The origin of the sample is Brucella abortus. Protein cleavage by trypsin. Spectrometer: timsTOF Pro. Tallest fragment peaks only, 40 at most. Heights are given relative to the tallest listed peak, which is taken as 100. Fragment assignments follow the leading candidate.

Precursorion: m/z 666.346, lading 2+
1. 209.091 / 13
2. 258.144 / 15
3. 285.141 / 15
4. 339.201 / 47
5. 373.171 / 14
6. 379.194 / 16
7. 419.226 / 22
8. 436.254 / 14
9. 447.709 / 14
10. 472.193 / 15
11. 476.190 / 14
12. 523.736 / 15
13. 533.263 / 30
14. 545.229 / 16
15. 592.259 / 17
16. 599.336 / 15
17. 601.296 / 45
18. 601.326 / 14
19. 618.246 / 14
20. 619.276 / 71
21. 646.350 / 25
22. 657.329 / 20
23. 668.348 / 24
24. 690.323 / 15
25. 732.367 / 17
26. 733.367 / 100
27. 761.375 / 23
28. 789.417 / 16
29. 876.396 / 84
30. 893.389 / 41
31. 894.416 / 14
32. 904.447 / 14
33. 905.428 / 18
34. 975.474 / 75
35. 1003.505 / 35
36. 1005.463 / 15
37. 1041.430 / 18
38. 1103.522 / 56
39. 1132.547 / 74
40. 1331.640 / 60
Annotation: 646.350 = y6+, 761.375 = y7+ +D, 876.396 = y8+ +D, 975.474 = y9+ +V, 258.144 = b3+ +GVT, 339.201 = b4-H2O+, 657.329 = parent-H2O++
Proposed peptides:
1. GVTVVDDGTIAER (confidence 90%)
Mods: none
Formula: C55H94N16O22
Theoretical neutral mass: 1330.6729 Da
Matched intensity: 24%
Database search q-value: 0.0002
Protein's organism: Brucella abortus
Residues whose order the peaks leave open: G1-T3, G8-R13